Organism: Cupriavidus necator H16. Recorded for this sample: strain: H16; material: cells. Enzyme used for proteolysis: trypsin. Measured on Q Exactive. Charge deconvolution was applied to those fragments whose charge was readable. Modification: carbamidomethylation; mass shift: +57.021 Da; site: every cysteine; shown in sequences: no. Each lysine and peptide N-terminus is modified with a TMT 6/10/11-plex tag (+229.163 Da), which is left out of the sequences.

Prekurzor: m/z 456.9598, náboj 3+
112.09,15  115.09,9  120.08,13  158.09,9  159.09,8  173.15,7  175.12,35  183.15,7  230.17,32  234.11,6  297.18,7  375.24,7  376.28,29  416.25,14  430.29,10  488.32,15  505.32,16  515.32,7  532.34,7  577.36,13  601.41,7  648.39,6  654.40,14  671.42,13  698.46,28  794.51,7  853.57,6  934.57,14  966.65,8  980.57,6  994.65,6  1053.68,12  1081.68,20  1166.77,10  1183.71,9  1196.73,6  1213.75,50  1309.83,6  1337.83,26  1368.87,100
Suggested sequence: WVRPLLSLR
Reliability: high
Other possibilities: none
Mods: only the fixed ones | Monoisotopic mass: 1367.8604 Da | Precursor error: -2.1 ppm | Share of listed intensity explained: 56% | Bonds covered: 8 of 8 | From protein: Cell division protein ZapD (zapD, Q0K6N8) | Order not fixed by the main ion series: none
Annotation:
112.09,15(immonium R-NH3)  115.09,9(none)  120.08,13(none)  158.09,9(y1-NH3)  159.09,8(immonium W)  173.15,7(none)  175.12,35(y1)  183.15,7(none)  230.17,32(tag ion)  234.11,6(none)  297.18,7(none)  375.24,7(y3)  376.28,29(none)  416.25,14(b1)  430.29,10(none)  488.32,15(y4)  505.32,16(none)  515.32,7(b2)  532.34,7(none)  577.36,13(none)  601.41,7(y5)  648.39,6(none)  654.40,14(b3-NH3)  671.42,13(b3)  698.46,28(y6)  794.51,7(none)  853.57,6(none)  934.57,14(none)  966.65,8(a6)  980.57,6(none)  994.65,6(b6)  1053.68,12(a7)  1081.68,20(b7)  1166.77,10(none)  1183.71,9(none)  1196.73,6(none)  1213.75,50(none)  1309.83,6(none)  1337.83,26(none)  1368.87,100(prec)